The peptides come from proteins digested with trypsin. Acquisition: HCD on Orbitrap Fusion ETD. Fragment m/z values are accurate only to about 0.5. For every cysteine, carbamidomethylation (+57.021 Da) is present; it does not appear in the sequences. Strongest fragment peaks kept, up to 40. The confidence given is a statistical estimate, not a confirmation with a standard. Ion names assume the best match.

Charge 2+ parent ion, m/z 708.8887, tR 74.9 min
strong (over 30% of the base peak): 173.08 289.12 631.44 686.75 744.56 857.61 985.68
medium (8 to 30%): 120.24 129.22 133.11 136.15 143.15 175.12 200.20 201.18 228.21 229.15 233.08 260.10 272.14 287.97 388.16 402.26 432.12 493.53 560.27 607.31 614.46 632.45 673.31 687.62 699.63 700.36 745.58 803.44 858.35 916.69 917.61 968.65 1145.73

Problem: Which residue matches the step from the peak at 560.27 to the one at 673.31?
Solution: The residue matching the gap of 113.04 is leucine or isoleucine (L/I), residue mass 113.08.

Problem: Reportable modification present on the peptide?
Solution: Yes. What should be reported: carbamylation on the N-terminus.

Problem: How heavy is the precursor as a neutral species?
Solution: Mass (neutral) 1415.763 Da, computed as (m/z − 1.00728) × 2.

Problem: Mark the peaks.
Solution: 175.12: y1; 631.44: y5; 744.56: y6; 857.61: y7; 985.68: y8; 493.53: y8^2; 1145.73: y9; 173.08: b1; 272.14: b2; 432.12: b3; 560.27: b4; 673.31: b5; 968.65: y8-NH3; 120.24: imm. F; 632.45: y5 13C; 745.58: y6 13C

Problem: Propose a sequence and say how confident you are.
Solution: [Carbamyl]-EVCQLLPFLVR
Estimated probability: 90%
Runners-up: none in contention

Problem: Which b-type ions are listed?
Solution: b1, b2, b3, b4 and b5.